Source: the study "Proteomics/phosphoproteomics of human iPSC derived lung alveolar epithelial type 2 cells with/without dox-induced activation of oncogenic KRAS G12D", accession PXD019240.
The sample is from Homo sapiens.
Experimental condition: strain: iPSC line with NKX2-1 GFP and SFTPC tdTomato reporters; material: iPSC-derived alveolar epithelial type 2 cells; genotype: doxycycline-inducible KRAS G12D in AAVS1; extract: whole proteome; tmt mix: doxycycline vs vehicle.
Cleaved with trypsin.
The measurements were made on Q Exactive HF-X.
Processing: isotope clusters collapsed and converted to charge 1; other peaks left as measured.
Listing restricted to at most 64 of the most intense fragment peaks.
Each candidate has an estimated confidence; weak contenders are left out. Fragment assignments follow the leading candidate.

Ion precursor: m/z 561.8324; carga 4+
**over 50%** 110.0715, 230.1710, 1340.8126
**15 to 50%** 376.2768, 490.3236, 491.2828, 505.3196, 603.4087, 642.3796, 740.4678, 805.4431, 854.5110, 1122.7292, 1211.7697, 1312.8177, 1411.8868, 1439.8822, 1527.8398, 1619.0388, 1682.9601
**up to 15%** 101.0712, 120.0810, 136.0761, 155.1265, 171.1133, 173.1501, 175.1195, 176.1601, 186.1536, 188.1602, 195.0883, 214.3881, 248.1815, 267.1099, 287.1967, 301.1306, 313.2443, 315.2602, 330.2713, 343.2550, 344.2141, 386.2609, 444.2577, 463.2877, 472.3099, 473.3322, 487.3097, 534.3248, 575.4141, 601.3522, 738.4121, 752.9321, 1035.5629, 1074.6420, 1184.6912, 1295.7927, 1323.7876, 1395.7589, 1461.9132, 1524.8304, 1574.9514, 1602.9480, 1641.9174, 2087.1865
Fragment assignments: y1 at 376.2768; y2 at 505.3196; y3 at 642.3796; y4 at 805.4431; y8++ at 752.9321; y9 at 1641.9174; b1 at 343.2550; b2 at 490.3236; b3 at 603.4087; b4 at 740.4678; b5 at 854.5110; b6 at 1211.7697; b7 at 1340.8126; b8 at 1439.8822; b9 at 1602.9480; y2-H2O at 487.3097; b2-H2O at 472.3099; b7-NH3 at 1323.7876; a1 at 315.2602; a3 at 575.4141; a7 at 1312.8177; a8 at 1411.8868; a9 at 1574.9514; internal-HE at 267.1099; internal-YH at 301.1306; internal-NK(tmt)E at 601.3522; internal-HNK(tmt)E at 738.4121; imm H at 110.0715; imm F at 120.0810; imm Y at 136.0761; tag ion at 230.1710
Potential peptides:
1. (tmt)-LFIHNK(tmt)EVYHEK(tmt) - very high
Chemical formula: C97[13C]12H169N22[15N]3O25
Error: -1.3 ppm
Bond coverage: 11 of 11
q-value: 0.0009
Protein: Procollagen-lysine,2-oxoglutarate 5-dioxygenase 2 (PLOD2, O00469)
Position in protein: 330-341